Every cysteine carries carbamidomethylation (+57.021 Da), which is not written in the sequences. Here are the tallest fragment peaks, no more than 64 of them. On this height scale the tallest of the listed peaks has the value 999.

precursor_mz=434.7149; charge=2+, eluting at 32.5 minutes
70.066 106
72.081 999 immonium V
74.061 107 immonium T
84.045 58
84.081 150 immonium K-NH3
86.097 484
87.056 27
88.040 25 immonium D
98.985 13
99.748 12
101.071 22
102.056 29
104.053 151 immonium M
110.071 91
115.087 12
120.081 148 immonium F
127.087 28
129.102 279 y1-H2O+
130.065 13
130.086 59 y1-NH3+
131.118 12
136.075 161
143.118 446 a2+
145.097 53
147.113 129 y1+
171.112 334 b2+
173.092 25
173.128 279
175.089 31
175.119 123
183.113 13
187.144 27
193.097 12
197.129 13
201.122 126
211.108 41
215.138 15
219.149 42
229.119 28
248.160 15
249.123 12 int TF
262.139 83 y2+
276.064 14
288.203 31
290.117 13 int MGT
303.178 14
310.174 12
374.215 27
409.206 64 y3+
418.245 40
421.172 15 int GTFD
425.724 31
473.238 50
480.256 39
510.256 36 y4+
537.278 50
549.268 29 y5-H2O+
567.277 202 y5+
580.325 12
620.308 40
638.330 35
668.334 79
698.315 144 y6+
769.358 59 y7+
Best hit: VAMGTFDK (99%)
Cleavages seen: 7 of 7 | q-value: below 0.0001 | Observed mass: 867.415 Da | Order taken from the database: none

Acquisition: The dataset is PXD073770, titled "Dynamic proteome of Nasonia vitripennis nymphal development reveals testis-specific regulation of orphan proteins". The sample was taken from Nasonia vitripennis. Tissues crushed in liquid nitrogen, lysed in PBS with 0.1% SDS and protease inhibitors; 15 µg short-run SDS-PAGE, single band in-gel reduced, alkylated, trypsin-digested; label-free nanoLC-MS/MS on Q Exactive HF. Enzyme: trypsin. The spectra were recorded on Q Exactive HF.